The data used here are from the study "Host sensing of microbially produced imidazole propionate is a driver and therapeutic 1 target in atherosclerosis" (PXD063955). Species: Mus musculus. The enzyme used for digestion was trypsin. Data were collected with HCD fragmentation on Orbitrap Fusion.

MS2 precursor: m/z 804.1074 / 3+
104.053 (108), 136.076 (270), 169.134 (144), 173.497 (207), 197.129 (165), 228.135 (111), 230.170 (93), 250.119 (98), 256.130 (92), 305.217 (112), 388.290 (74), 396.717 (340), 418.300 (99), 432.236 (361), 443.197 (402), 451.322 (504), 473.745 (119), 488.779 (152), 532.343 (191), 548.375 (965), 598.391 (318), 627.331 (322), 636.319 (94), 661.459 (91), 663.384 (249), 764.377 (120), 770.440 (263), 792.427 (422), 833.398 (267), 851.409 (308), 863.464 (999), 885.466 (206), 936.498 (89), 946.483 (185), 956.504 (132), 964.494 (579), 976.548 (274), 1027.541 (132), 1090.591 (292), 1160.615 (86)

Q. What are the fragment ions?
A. 451.32 [y1], 548.38 [y2], 661.46 [y3], 636.32 [b3], 764.38 [b5], 851.41 [b6], 964.49 [b7], 1160.62 [b9], 833.40 [b6-H2O], 946.48 [b7-H2O], 936.50 [a7], 443.20 [internal-PVMD], 104.05 [M immonium], 305.22 [whole tag]

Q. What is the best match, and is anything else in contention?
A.
1. (tmtpro)-SEDGASLPVMDLTELPK(tmtpro) (0.99)
Probable second peptide in the scan: (tmtpro)-LNMEAINYMAADGDFK(tmtpro) (3+, m/z 804.41): 532.34 [b2], 598.39 [y2], 663.38 [b3], 770.44 [y4], 792.43 [b4], 863.46 [b5], 885.47 [y5], 956.50 [y6], 976.55 [b6], 1027.54 [y7], 1090.59 [b7]